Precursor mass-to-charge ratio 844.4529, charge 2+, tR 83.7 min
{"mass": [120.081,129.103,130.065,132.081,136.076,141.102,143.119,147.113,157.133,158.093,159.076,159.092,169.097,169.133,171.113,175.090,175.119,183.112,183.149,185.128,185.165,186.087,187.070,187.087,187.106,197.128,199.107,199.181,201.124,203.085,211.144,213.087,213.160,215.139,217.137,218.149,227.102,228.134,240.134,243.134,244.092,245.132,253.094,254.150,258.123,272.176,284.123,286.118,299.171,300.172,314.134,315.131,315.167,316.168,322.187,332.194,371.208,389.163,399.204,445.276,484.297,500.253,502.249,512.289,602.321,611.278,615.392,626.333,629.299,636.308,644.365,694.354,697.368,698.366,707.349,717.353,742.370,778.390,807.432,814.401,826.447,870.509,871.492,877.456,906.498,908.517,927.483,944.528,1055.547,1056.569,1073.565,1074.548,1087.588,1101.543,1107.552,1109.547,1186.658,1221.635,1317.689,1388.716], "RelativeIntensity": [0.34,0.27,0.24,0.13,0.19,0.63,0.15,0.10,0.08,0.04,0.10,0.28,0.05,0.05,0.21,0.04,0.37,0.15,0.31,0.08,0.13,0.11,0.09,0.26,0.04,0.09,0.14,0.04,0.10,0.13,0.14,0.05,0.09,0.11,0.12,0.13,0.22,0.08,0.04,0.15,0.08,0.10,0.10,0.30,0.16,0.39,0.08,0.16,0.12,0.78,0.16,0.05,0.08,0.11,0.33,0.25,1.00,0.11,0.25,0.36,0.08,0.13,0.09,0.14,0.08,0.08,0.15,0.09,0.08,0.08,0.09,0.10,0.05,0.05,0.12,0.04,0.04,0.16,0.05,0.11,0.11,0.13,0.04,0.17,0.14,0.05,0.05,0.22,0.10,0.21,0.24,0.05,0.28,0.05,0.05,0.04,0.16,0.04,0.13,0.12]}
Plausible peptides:
1. LWAMIETPMGIINAK - 0.99
Elemental formula: C77H126N18O20S2; Calculated mass: 1686.8837 Da; Bond coverage: 10 of 14; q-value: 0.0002; Residues the ladder does not order: L1-W2, T7-M9, G10-I11
Annotated peaks:
371.208 b3
300.172 b2
272.176 a2
445.276 y4
159.092 imm W
129.103 y1-H2O
332.194 y3
399.204 PMGI internal
1073.565 y10
944.528 y9
1186.658 y11
615.392 y6
512.289 PMGII internal
1317.689 y12
218.149 y2
299.171 INA internal
1388.716 y13
316.168 AMI internal
389.163 WAM internal
826.447 y8-NH3
1055.547 y10-H2O
201.124 y2-NH3
147.113 y1
502.249 b4
626.333 PMGIIN internal
315.167 y3-NH3
927.483 y9-NH3

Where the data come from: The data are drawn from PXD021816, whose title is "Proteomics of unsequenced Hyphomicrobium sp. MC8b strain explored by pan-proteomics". The material is from Hyphomicrobium sp. MC8b. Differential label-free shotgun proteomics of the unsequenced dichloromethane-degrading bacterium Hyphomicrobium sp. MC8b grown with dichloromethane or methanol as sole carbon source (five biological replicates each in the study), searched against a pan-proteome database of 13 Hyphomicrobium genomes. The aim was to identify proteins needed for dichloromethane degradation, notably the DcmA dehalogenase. Digestion: trypsin. Instrument used: Q Exactive HF.